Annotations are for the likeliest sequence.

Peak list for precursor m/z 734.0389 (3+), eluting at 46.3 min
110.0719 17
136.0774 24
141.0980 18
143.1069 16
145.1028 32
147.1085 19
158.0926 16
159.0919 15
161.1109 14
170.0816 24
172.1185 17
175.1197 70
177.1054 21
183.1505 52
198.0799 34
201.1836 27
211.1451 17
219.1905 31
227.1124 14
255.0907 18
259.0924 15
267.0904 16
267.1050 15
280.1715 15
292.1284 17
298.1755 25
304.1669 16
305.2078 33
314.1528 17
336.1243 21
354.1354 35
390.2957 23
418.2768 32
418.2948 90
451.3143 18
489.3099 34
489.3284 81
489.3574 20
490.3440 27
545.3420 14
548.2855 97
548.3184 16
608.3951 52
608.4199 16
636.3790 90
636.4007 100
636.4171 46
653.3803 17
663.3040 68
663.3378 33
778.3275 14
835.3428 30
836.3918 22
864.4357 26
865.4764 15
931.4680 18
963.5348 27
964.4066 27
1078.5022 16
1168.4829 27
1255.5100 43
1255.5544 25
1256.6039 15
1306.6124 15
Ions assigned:
175.1197  y(1) +R
304.1669  y(2) +E
548.2855  y(4) +MI
663.3040  y(5) +N[Deamidated]
778.3275  y(6) +D
964.4066  y(8) +EG
1168.4829  y(10) +GF
1255.5100  y(11) +S
418.2948  b(1) +[iTRAQ8plex]-I
489.3284  b(2) +A
636.4007  b(3) +F
158.0926  y(1)-NH3
390.2957  a(1)
292.1284  int(SGF)
298.1755  int(PIS)
Hits:
* [iTRAQ8plex]-IAFVPISGFEGDN[Deamidated]MIER | secure
Modified residues: an iTRAQ 8-plex tag on the N-terminus and deamidation on N13
Chemical formula: C92[13C]7H154N23[15N]O30S
Mass error: -10.9 ppm
Share of listed intensity explained: 37%
Backbone bonds with an ion: 11 of 16
Neutral mass: 2199.095 Da

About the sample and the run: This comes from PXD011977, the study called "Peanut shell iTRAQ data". The sample comes from Arachis hypogaea. Conditions of this sample: run type: fraction series; material: shell; extract: high-pH reversed-phase peptide fraction; itraq channels: mixed treatment conditions. Digestion protease: trypsin. Which instrument? TripleTOF 5600.